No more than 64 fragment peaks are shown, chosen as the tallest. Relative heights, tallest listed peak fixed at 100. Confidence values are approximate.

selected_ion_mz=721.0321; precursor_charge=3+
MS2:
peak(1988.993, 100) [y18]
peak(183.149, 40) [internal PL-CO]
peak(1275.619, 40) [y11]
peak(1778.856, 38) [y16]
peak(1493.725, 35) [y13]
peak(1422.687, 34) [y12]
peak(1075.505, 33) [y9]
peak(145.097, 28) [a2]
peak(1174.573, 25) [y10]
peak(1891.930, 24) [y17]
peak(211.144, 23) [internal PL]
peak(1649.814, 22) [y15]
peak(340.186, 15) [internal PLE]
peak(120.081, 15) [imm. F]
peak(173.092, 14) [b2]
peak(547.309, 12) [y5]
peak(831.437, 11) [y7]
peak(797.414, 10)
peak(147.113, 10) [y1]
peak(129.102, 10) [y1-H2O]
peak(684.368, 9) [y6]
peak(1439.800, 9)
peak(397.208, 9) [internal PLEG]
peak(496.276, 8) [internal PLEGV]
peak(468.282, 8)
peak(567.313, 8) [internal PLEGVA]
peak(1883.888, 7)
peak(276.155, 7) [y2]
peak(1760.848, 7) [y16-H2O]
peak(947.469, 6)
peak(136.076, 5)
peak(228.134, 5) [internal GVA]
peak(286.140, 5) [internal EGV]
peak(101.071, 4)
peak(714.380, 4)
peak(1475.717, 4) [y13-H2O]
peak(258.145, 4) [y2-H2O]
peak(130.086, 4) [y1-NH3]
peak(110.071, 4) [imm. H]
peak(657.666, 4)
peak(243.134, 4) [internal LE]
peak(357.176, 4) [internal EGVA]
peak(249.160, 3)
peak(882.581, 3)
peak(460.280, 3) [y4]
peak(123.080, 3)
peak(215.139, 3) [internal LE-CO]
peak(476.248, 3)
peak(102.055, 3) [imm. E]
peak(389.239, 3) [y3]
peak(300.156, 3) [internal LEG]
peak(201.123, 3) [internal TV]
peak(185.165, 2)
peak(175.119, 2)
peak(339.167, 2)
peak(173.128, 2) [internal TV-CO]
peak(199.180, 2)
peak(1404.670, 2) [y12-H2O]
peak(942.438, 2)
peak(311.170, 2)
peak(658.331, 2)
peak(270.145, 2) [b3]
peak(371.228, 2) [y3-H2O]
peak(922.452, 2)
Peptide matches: {"TAPLEGVAFTVEDFHSALEK": "99%"}
Molecular formula: C98H149N23O32
Precursor error: +0.3 ppm
Backbone bonds with an ion: 16 of 19
Neutral mass: 2160.074 Da
Order not fixed by the main ion series: T1-A2, G6-V7, E12-D13

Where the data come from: The sample under study is from Nicotiana benthamiana. Sample details: material: leaf nuclear fractions and isolated Cajal bodies; extract: fluorescence-activated sorted nuclei and particles, crosslink reversed; method: label-free, Orbitrap Exploris 480, top20 HCD; pooled peak list. Proteins were cut into peptides with trypsin. Fragment peaks have been charge-reduced to 1+ wherever their charge could be determined.